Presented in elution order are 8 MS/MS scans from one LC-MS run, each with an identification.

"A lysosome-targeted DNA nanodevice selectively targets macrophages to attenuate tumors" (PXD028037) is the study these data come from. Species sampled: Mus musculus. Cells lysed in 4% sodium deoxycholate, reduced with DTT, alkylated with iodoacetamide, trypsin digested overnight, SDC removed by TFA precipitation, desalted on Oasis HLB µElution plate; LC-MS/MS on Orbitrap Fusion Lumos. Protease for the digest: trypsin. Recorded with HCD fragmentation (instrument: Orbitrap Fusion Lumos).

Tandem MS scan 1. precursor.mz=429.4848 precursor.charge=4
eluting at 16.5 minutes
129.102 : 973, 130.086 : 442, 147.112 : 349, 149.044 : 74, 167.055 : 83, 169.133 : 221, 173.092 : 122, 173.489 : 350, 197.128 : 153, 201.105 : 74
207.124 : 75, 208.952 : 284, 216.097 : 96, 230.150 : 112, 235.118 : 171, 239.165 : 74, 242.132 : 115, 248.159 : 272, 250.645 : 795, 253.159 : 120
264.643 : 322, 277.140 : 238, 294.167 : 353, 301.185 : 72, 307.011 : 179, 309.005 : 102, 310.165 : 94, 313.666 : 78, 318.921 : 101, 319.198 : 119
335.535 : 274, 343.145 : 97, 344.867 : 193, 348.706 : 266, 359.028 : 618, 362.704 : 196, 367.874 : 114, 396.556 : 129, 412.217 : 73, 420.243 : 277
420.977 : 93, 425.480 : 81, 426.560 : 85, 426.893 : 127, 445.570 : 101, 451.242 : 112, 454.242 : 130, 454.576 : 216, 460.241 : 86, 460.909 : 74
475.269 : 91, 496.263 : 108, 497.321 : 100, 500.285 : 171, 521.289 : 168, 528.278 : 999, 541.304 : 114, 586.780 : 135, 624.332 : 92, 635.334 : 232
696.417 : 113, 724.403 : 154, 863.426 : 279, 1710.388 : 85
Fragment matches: {"147.112": "y1 +K", "248.159": "y2 +T", "319.198": "y3 +A", "420.243": "y4 +T", "521.289": "y5 +T", "635.334": "y6 +N", "863.426": "y8 +PM", "496.263": "y9^2 +K", "396.556": "y11^3 +PV", "294.167": "b2 +HR", "528.278": "b4 +PH", "264.643": "b4^2", "724.403": "b6 +PV", "362.704": "b6^2", "475.269": "b8^2 +KP", "129.102": "y1-H2O", "130.086": "y1-NH3", "230.150": "y2-H2O", "301.185": "y3-H2O", "277.140": "b2-NH3", "500.285": "a4", "343.145": "int PMN"}
What it could be:
#1 HRPHPVKPMNTTATK, 0.99

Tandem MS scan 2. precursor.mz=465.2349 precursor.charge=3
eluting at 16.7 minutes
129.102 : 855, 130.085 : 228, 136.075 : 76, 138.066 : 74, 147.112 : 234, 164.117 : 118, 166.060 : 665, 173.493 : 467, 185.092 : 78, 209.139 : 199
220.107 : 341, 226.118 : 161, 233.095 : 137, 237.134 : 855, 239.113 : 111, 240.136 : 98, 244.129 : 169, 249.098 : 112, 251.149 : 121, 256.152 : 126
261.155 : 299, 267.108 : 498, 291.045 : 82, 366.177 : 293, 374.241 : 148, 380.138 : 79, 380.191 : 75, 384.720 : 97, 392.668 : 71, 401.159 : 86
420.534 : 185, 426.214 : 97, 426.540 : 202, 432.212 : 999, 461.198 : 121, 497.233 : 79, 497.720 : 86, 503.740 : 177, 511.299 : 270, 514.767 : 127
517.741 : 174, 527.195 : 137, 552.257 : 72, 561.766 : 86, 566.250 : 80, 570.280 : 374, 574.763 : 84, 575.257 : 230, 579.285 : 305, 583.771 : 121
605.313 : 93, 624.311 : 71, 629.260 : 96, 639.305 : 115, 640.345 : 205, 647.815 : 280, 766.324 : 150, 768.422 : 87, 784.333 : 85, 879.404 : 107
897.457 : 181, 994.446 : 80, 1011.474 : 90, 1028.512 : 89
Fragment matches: {"147.112": "y1 +K", "261.155": "y2 +N", "374.241": "y3 +L", "511.299": "y4 +H", "256.152": "y4^2", "640.345": "y5 +E", "768.422": "y6 +K", "384.720": "y6^2", "1028.512": "y8 +ME", "514.767": "y8^2", "579.285": "y9^2 +E", "647.815": "y10^2 +H", "432.212": "y10^3", "237.134": "b2 +VH", "366.177": "b3 +E", "129.102": "y1-H2O", "130.085": "y1-NH3", "244.129": "y2-NH3", "1011.474": "y8-NH3", "570.280": "y9-H2O^2", "639.305": "y10-NH3^2", "209.139": "a2", "380.191": "int EHL"}
What it could be:
#1 VHEMEKEHLNK, 0.99

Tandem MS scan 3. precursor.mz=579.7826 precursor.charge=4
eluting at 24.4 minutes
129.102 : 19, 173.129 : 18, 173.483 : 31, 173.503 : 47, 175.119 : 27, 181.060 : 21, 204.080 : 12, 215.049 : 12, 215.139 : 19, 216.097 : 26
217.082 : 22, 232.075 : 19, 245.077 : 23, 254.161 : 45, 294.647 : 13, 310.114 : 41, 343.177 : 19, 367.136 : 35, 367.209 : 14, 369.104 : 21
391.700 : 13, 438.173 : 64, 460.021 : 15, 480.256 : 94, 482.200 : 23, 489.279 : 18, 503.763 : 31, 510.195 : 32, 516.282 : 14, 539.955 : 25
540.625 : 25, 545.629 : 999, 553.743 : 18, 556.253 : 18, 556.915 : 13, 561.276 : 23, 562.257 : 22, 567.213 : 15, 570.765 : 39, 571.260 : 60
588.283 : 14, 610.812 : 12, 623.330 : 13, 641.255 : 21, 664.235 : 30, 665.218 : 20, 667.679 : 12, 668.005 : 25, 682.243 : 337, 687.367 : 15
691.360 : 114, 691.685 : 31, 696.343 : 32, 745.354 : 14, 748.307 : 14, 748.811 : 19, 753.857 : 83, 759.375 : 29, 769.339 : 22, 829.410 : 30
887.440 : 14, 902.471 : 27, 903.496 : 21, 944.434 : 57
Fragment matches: {"175.119": "y1 +R", "489.279": "y4 +VQS", "902.471": "y8", "691.360": "y12^2", "545.629": "y14^3 +PR", "667.679": "y18^3", "245.077": "b2 +DE", "510.195": "b5 +AGH", "567.213": "b6 +G", "682.243": "b7 +D", "664.235": "b7-H2O", "217.082": "a2", "482.200": "a5", "216.097": "int QS", "254.161": "int PR", "310.114": "int HGD", "367.136": "int GHGD", "480.256": "int PRPE"}
What it could be:
#1 DEAGHGDPRPEPRPTQSVQSR, 0.90

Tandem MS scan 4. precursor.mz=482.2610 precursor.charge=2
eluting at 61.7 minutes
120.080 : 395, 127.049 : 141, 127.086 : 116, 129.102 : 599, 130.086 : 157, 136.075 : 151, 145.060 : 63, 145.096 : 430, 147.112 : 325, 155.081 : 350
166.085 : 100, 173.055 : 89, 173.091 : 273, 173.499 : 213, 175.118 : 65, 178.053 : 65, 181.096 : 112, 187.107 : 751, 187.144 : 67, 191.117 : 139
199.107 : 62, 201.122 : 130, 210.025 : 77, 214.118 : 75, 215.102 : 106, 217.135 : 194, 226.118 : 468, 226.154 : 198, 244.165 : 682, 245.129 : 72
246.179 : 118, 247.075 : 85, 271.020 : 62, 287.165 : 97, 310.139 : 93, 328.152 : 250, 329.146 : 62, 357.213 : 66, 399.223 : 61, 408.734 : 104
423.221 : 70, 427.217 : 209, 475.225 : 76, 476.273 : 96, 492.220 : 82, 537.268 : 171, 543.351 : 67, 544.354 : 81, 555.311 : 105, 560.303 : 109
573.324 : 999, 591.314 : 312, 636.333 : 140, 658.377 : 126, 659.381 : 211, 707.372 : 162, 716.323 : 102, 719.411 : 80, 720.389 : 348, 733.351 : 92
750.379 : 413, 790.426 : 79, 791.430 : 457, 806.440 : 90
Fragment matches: {"147.112": "y1 +K", "246.179": "y2 +V", "476.273": "y4 +TE", "573.324": "y5 +P", "287.165": "y5^2", "720.389": "y6 +F", "791.430": "y7 +A", "173.091": "b2 +AT", "129.102": "y1-H2O", "130.086": "y1-NH3", "357.213": "y3-H2O", "555.311": "y5-H2O", "155.081": "b2-H2O", "226.118": "b3-H2O", "145.096": "a2", "310.139": "int PTE-H2O", "328.152": "int PTE", "427.217": "int PTEV", "120.080": "imm. F"}
What it could be:
#1 ATAFPTEVK, 0.99

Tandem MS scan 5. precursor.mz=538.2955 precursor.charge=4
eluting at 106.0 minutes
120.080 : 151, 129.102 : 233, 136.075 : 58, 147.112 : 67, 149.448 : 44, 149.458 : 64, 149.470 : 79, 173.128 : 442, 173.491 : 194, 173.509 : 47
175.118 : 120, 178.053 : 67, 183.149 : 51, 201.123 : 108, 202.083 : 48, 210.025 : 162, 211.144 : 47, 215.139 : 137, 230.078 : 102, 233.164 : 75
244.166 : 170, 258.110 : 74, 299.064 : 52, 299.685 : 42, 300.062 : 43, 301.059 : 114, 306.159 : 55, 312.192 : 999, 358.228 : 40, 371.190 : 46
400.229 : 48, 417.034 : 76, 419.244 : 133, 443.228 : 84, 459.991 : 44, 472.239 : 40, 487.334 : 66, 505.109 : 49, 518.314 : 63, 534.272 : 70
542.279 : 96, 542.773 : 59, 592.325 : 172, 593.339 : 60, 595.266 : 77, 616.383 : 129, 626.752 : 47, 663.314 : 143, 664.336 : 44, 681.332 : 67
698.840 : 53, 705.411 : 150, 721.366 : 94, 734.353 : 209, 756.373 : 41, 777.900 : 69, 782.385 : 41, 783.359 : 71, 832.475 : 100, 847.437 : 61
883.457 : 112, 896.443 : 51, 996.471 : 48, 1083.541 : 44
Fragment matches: {"147.112": "y1 +K", "244.166": "y2 +P", "681.332": "y6", "782.385": "y7 +T", "1083.541": "y10 +SLT", "542.279": "y10^2", "664.336": "y12^2 +PF", "443.228": "y12^3", "721.366": "y14^2 +GG", "777.900": "y15^2 +L", "201.123": "b2 +SI", "129.102": "y1-H2O", "663.314": "y6-H2O", "173.128": "a2", "120.080": "imm. F"}
What it could be:
#1 SIGKPLLGGPFSLTTHNGEPK, 0.90

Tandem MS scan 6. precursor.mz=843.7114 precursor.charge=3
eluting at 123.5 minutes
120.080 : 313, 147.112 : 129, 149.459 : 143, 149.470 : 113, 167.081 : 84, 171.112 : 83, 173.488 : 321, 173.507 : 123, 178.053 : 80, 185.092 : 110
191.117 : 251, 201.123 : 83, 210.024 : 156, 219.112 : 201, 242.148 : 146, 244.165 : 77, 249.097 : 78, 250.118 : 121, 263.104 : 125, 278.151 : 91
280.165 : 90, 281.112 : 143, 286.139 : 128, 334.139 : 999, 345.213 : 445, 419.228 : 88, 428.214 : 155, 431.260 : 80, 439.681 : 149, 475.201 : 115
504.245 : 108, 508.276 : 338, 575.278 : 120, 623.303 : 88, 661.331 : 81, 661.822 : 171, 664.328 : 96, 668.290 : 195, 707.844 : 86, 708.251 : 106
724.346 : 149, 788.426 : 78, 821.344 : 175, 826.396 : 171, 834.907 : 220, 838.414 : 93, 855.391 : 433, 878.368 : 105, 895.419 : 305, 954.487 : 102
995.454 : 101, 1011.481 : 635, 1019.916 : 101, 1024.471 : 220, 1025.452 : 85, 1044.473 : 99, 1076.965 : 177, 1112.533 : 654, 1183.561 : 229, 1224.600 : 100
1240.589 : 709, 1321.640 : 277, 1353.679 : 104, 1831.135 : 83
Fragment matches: {"147.112": "y1 +K", "278.151": "y2 +M", "668.290": "y6", "838.414": "y8 +GL", "895.419": "y9 +G", "1024.471": "y10 +E", "1224.600": "y12 +SL", "1321.640": "y13 +P", "661.331": "y13^2", "826.396": "y16^2 +AQM", "708.251": "b7", "821.344": "b8 +I", "878.368": "b9 +G", "249.097": "a2"}
What it could be:
#1 M(ox)EGGSTEIGAQMPSLEGGLSTSDMK, 0.90

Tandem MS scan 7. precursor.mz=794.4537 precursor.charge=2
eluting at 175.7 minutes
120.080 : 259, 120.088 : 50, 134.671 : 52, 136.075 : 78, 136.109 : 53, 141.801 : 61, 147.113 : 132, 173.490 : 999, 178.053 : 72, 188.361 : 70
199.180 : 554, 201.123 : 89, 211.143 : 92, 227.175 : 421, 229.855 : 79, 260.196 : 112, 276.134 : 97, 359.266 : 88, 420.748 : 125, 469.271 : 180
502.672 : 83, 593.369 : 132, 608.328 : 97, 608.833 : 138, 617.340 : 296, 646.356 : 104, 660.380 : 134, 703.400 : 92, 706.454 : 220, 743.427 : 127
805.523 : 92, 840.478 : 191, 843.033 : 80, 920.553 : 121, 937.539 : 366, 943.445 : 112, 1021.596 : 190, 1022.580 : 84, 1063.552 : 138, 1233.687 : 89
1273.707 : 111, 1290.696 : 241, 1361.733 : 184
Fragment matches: {"147.113": "y1 +K", "260.196": "y2 +L", "359.266": "y3 +V", "593.369": "y5 +SF", "706.454": "y6 +L", "805.523": "y7 +V", "920.553": "y8 +D", "1021.596": "y9 +T", "1233.687": "y11 +PD", "617.340": "y11^2", "1290.696": "y12 +G", "1361.733": "y13 +A", "227.175": "b2 +LL", "608.328": "y11-H2O^2", "608.833": "y11-NH3^2", "199.180": "a2", "201.123": "int LS", "120.080": "imm. F"}
What it could be:
#1 LLAGPDTDVLSFVLK, 0.99

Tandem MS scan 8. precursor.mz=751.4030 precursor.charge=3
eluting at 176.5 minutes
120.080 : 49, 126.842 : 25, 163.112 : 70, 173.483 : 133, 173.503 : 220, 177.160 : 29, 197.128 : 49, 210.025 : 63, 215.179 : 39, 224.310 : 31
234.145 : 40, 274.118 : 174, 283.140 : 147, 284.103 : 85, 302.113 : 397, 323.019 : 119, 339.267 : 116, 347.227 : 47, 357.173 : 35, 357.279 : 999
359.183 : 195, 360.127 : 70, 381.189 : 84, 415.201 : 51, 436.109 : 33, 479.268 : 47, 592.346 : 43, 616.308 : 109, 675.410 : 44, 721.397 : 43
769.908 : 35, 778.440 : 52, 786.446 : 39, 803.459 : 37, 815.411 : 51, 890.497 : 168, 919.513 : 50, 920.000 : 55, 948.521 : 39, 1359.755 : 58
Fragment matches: {"234.145": "y2 +SK", "347.227": "y3 +L", "675.410": "y6 +SIQ", "803.459": "y7 +Q", "890.497": "y8 +S", "1359.755": "y12", "778.440": "y14^2 +PV", "919.513": "y17^2 +PGQ", "302.113": "b2 +DW", "415.201": "b3 +L", "786.446": "y7-NH3", "721.397": "y13-NH3^2", "284.103": "b2-H2O", "274.118": "a2", "283.140": "int PGQ", "592.346": "int PGQPVL"}
What it could be:
#1 DWLPGQPVLENLSQSIQLSK, 0.90